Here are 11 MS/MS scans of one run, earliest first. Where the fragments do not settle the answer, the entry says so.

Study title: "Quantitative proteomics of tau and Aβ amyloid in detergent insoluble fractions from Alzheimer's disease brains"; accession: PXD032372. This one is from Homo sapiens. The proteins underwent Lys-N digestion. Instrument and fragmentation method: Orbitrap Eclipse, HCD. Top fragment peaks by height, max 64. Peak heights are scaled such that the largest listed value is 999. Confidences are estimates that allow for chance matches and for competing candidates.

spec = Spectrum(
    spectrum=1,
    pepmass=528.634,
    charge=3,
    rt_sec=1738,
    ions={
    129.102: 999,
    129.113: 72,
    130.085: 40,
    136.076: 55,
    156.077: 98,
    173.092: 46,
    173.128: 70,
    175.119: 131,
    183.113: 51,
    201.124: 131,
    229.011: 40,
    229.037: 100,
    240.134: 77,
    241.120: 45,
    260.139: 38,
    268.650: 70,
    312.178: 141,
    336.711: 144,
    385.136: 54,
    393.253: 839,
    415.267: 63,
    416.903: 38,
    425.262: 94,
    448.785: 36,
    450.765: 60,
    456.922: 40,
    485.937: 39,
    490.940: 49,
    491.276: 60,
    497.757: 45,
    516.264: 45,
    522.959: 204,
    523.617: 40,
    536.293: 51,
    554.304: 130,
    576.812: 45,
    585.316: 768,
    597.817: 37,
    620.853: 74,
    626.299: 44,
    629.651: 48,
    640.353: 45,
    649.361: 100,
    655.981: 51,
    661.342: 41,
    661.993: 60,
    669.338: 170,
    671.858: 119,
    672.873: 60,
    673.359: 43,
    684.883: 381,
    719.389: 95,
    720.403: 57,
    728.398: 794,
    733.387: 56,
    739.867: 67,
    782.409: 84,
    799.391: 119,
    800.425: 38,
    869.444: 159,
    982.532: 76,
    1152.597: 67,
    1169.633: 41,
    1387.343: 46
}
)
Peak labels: y6++ = 393.253 | y7++ = 450.765 | y10 = 1169.633 | y10++ = 585.316 | y11++ = 649.361 | y12++ = 684.883 | y12+++ = 456.922 | y13++ = 728.398 | y13+++ = 485.937 | b4 = 415.267 | b8 = 799.391 | y10-NH3 = 1152.597 | y11-H2O++ = 640.353 | y13-H2O++ = 719.389 | precursor-NH3+++ = 522.959 | PGDD internal = 385.136 | imm(R) = 129.113
Putative peptide: KSAKPGDDVRERII, probability 90%
Mods: none
Share of listed intensity explained: 47%
Backbone bonds with an ion: 6 of 13

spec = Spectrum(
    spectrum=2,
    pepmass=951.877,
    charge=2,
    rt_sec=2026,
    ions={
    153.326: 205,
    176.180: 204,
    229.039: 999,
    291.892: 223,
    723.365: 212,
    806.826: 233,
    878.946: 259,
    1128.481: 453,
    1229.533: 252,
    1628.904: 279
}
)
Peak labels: b11 = 1128.481 | b12 = 1229.533
Putative peptide: KSDSGTYGC[+57.0215]TATSNM[+15.9949]GSY, probability 60%

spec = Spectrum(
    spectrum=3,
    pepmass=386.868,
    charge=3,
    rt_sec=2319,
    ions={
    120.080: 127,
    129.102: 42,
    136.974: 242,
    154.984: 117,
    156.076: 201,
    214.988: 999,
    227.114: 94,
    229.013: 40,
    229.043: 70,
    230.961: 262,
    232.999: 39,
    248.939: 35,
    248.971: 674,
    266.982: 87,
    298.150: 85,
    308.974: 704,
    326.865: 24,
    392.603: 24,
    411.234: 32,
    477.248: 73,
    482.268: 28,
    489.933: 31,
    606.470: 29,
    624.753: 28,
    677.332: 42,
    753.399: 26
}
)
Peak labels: y1 = 156.076 | y2 = 227.114 | y3 = 298.150 | y4 = 411.234 | y5 = 482.268 | b4 = 477.248 | b6 = 677.332 | imm(F) = 120.080
Putative peptide: KSNFAEALAAH, probability 99%
Mods: none
Share of listed intensity explained: 16%
Backbone bonds with an ion: 6 of 10

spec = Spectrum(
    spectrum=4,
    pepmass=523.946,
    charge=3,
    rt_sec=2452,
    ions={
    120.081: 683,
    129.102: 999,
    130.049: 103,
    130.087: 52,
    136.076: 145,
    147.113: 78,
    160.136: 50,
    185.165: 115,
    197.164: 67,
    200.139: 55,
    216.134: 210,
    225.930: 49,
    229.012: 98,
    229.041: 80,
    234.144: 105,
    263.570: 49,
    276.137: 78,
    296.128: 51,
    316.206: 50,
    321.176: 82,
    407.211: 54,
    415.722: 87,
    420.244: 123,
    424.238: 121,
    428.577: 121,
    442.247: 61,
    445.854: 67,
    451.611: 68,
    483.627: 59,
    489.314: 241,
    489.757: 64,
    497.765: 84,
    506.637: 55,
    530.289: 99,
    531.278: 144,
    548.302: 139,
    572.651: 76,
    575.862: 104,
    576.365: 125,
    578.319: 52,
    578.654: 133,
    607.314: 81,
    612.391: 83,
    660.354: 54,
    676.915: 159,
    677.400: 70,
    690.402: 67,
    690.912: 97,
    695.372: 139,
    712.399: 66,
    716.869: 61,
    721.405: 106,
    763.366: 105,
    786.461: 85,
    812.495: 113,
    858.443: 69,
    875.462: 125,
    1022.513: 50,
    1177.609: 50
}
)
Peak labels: y2 = 234.144 | y3 = 321.176 | y4 = 420.244 | y5 = 548.302 | y6 = 695.372 | b7 = 875.462 | y2-H2O = 216.134 | y5-H2O = 530.289 | y5-NH3 = 531.278 | imm(F) = 120.081
Putative peptide: KIKEDNFFQVSKS, probability 90%
Mods: none
Share of listed intensity explained: 27%
Backbone bonds with an ion: 5 of 12

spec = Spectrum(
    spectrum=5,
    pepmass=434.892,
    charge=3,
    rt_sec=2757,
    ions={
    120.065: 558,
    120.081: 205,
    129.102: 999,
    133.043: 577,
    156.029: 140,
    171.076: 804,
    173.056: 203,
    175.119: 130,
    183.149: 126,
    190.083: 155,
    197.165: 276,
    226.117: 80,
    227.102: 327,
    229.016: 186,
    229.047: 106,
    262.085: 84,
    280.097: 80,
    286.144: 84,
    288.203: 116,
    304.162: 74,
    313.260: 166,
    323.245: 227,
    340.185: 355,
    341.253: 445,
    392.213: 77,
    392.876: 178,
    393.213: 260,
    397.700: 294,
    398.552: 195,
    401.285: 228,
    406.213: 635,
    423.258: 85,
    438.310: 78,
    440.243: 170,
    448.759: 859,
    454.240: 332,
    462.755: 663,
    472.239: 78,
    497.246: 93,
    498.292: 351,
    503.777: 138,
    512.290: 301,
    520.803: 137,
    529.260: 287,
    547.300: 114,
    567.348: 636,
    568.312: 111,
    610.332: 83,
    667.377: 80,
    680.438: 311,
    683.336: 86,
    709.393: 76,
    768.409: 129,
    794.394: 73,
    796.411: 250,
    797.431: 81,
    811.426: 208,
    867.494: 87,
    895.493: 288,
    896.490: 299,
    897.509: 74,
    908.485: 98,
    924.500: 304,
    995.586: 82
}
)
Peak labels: y1 = 120.065 | y2 = 280.097 | b6 = 811.426 | b6++ = 406.213 | b7 = 924.500 | b7++ = 462.755 | b8++ = 512.290 | y2-H2O = 262.085 | b6-NH3 = 794.394 | b6-NH3++ = 397.700 | b7-NH3++ = 454.240 | b8-NH3++ = 503.777 | DRPQ internal = 497.246 | imm(C(cam)) = 133.043
Putative peptide: KWDRPQIVC[+57.0215]T, probability 90%
Mods: carbamidomethylation on C9
Share of listed intensity explained: 28%
Backbone bonds with an ion: 4 of 9
Probable co-eluting peptide: KVIPELNG, charge 2, m/z 435.26; its peaks: y2 = 190.083 | b3 = 341.253 | b4 = 438.310 | y5 = 529.260 | b5 = 567.348 | b6 = 680.438

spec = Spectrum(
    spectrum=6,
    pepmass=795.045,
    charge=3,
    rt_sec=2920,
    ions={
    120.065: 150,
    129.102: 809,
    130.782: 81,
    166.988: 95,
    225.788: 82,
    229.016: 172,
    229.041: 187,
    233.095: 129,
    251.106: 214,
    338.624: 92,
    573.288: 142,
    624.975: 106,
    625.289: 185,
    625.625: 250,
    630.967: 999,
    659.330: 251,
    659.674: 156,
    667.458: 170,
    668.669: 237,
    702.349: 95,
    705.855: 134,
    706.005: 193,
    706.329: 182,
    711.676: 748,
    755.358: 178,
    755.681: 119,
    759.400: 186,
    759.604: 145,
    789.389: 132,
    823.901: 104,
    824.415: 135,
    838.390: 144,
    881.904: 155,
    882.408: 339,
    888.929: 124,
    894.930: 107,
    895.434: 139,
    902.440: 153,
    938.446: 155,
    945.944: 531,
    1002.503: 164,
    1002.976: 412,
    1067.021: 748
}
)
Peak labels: y1 = 120.065 | y2 = 251.106 | b5 = 573.288 | b8 = 902.440 | b12++ = 705.855 | b14++ = 823.901 | b16++ = 945.944 | b17++ = 1002.503 | b18++ = 1067.021 | y2-H2O = 233.095 | y10-NH3++ = 625.289
Putative peptide: KSELDTIDSQHRVHEDIEMT, probability 90%
Mods: none
Share of listed intensity explained: 26%
Backbone bonds with an ion: 8 of 19

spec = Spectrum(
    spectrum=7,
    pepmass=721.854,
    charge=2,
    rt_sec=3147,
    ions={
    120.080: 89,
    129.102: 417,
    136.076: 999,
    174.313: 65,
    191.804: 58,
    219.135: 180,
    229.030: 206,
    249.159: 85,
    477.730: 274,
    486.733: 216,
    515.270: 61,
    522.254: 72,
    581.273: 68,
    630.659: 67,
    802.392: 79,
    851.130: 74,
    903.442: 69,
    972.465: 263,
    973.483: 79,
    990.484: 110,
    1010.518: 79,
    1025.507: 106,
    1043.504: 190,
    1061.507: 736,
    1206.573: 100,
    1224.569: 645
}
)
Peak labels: y2 = 219.135 | b8 = 802.392 | b9 = 903.442 | b10 = 990.484 | b11 = 1061.507 | b12 = 1224.569 | y5-H2O = 522.254 | b10-H2O = 972.465 | b10-H2O++ = 486.733 | b11-H2O = 1043.504 | b12-H2O = 1206.573 | imm(Y) = 136.076
Putative peptide: KGLSTEDATSAYIS, probability 90%
Mods: none
Share of listed intensity explained: 68%
Backbone bonds with an ion: 5 of 13

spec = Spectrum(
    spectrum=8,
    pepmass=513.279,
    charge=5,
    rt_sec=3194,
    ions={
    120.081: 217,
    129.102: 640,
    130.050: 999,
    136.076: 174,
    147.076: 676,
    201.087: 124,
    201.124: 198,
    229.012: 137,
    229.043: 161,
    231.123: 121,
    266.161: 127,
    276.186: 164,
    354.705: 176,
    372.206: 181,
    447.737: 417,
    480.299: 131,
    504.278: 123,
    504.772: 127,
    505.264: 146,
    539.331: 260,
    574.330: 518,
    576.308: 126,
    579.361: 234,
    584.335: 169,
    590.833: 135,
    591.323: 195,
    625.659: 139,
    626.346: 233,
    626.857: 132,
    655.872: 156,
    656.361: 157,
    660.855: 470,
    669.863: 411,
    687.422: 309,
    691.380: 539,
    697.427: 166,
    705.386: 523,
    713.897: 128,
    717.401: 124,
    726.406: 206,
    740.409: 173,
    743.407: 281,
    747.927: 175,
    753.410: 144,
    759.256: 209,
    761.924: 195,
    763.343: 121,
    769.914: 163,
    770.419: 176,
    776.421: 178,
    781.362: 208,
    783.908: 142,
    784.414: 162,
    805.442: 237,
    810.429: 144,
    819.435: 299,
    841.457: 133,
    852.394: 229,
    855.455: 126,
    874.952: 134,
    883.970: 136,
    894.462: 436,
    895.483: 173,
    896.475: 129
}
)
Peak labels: y1 = 147.076 | b2 = 266.161 | b5 = 579.361 | b6++ = 354.705 | b8 = 894.462 | b8++ = 447.737 | b9++ = 504.278 | y1-NH3 = 130.050 | y2-NH3 = 201.087 | b6-NH3 = 691.380
Putative peptide: KHTLVEADIGIQAERVRGVNASAQ, probability 90%
Mods: none
Share of listed intensity explained: 26%
Backbone bonds with an ion: 6 of 23

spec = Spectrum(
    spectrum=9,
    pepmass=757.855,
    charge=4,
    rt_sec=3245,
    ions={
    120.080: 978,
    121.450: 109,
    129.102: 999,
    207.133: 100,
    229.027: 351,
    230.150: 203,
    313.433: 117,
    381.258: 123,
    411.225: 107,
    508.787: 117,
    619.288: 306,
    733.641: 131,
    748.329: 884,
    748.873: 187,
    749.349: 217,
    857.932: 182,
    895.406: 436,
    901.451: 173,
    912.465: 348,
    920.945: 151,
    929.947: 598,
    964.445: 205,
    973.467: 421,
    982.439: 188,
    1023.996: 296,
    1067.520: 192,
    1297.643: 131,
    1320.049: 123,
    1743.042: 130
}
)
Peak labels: y3 = 411.225 | y8 = 912.465 | y16++ = 857.932 | y17++ = 901.451 | y18++ = 929.947 | y19++ = 973.467 | y20++ = 1023.996 | y21++ = 1067.520 | b6 = 619.288 | b7 = 748.329 | b8 = 895.406 | b9 = 982.439 | y14-NH3++ = 748.873 | y18-H2O++ = 920.945 | TK internal = 230.150 | imm(F) = 120.080
Putative peptide: KSC[+57.0215]SGVEFSTSGSSNTDTGKVTGTLETKY, probability 90%
Mods: carbamidomethylation on C3
Share of listed intensity explained: 66%
Backbone bonds with an ion: 10 of 28

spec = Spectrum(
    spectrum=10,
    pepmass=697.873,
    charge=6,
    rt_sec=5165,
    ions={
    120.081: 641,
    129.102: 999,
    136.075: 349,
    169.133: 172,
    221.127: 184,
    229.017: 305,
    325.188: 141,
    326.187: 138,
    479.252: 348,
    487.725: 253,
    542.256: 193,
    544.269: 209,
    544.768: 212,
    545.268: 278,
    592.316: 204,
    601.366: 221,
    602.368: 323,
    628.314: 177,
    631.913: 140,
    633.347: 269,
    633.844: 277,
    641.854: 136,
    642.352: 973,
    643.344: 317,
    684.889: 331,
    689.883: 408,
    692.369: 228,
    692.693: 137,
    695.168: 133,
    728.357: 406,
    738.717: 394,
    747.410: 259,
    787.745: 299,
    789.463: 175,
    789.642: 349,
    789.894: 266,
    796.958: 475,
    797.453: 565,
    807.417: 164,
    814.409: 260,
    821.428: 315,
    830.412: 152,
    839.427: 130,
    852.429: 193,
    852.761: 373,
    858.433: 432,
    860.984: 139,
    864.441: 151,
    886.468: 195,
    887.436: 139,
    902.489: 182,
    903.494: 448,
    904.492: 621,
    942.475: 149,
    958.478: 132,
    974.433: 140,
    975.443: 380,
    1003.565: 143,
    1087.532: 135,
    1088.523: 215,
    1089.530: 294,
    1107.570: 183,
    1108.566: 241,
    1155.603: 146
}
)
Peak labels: y3 = 326.187 | y5 = 542.256 | y7 = 728.357 | y9++ = 479.252 | y16++ = 886.468 | y20++ = 1107.570 | y20+++ = 738.717 | y21+++ = 787.745 | y22+++ = 821.428 | b11++ = 642.352 | b13++ = 747.410 | b14++ = 796.958 | b15++ = 860.984 | y8-NH3 = 839.427 | y12-NH3++ = 628.314 | b3-H2O++ = 169.133 | b11-H2O++ = 633.347 | b11-NH3++ = 633.844 | b12-H2O++ = 689.883 | b16-H2O++ = 902.489 | PVQ internal = 325.188 | imm(F) = 120.081 | b14++ isotope = 797.453
Putative peptide: KLLEGEENRITIPVQTFSNLQIRETSLDTKSVSEGHL, probability 90%
Mods: none
Share of listed intensity explained: 41%
Backbone bonds with an ion: 11 of 36

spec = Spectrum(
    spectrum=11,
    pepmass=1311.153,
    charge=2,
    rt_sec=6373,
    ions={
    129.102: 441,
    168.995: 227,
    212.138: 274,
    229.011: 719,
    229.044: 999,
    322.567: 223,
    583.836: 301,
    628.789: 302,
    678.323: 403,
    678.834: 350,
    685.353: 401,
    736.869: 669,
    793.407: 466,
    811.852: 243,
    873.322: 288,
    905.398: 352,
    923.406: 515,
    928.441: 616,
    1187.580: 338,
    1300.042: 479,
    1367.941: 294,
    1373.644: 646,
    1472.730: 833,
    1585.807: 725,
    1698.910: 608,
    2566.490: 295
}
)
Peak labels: y9 = 923.406 | b6 = 685.353 | b9 = 928.441 | b14 = 1373.644 | b15 = 1472.730 | b15++ = 736.869 | b16 = 1585.807 | b16++ = 793.407 | b17 = 1698.910 | y9-H2O = 905.398 | b13-H2O++ = 628.789 | b14-H2O++ = 678.323
Putative peptide: KAQDIEAGDGTTSVVIIAGSLLDSC[+57.0215]T, probability 60%